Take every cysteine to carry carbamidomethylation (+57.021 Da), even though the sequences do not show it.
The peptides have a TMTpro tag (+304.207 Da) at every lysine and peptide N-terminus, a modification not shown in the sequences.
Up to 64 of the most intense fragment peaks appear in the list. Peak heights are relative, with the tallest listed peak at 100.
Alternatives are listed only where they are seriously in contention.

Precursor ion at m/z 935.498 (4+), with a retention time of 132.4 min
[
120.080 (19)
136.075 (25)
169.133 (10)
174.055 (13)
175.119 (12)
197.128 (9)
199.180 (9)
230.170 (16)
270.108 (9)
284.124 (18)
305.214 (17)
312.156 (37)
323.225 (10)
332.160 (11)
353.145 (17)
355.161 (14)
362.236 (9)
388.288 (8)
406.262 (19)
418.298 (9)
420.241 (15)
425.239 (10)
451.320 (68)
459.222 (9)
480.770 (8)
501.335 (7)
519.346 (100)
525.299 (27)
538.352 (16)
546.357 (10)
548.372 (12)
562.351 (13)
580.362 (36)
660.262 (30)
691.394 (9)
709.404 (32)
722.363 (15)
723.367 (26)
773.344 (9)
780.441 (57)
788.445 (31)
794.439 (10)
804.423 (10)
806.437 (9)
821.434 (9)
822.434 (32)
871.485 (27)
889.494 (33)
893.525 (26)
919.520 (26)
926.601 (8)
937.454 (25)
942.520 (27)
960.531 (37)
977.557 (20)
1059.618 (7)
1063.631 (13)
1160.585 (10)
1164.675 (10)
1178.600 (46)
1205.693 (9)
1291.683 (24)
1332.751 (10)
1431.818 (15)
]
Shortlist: {"TIPGDTAW(+31.99)LLYDTYGFPVDLTGLIAEEK": "90%"}
PTMs: dioxidation on W8
Explained intensity: 64%
Bond coverage: 14 of 27
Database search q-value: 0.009
Protein: Alanine--tRNA ligase, cytoplasmic (Aars1, Q8BGQ7)
Residues: 405-432
Species: Mus musculus
Annotated peaks:
* 120.08 = immonium F
* 136.08 = immonium Y
* 169.13 = internal-PV-CO
* 197.13 = internal-PV
* 270.11 = internal-PGD
* 305.21 = tag ion
* 312.16 = internal-PVD
* 332.16 = internal-W(+31.99)L
* 406.26 = b1
* 425.24 = internal-PVDL
* 451.32 = y1
* 459.22 = internal-FPVD
* 501.34 = b2-H2O
* 519.35 = b2
* 562.35 = y2-H2O
* 580.36 = y2
* 660.26 = internal-PGDTAW(+31.99)
* 691.39 = y3-H2O
* 709.40 = y3
* 780.44 = y4
* 788.45 = b5
* 871.49 = b6-H2O
* 889.49 = b6
* 893.53 = y5
* 942.52 = b7-H2O
* 960.53 = b7
* 1063.63 = y7
* 1160.59 = b8-H2O
* 1164.68 = y8
* 1178.60 = b8
* 1291.68 = b9

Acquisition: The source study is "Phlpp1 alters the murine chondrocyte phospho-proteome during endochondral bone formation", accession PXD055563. Source organism: Mus musculus. Conditions of this sample: material: chondrocytes; extract: total protein (unenriched); fraction: 08. The sample was digested using trypsin. Tandem mass spectra were obtained on Orbitrap Fusion Lumos.